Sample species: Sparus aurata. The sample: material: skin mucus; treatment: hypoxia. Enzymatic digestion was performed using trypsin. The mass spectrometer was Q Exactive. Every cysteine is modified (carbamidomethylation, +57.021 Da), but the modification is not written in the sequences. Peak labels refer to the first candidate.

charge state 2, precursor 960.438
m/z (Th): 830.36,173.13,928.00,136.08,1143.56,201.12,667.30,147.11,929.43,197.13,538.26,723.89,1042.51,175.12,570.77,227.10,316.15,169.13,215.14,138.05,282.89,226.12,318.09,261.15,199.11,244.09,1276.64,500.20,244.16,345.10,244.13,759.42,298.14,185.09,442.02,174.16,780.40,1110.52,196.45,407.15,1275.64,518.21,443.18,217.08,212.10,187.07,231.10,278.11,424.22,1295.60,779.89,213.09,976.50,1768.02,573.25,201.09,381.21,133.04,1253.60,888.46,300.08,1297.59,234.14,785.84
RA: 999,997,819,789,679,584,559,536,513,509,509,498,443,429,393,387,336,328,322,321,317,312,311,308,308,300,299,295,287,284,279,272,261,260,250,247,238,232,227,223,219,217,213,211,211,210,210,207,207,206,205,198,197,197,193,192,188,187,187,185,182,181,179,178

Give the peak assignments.
147.11: y1 +K
261.15: y2 +N
424.22: y3 +Y
538.26: y4 +N
667.30: y5 +E
830.36: y6 +Y
929.43: y7 +V
1042.51: y8 +L
1143.56: y9 +T
201.12: b2 +SL
316.15: b3 +D
518.21: b5 +SD
244.13: y2-NH3
1253.60: y10-H2O
298.14: b3-H2O
500.20: b5-H2O
173.13: a2
197.13: int TL-H2O
215.14: int TL
244.09: int EN
278.11: int NY
300.08: int DSD-H2O
318.09: int DSD
407.15: int YEN
136.08: Y immonium

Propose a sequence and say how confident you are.
SLDSDMQTLVYENYNK - 0.99

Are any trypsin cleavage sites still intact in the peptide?
No missed sites.

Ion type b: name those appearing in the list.
b2, b3 and b5.

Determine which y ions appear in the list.
y1, y2, y3, y4, y5, y6, y7, y8 and y9.

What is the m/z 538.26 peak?
m/z 538.26 = y4; the last 4 residues (NYNK), charge 1+.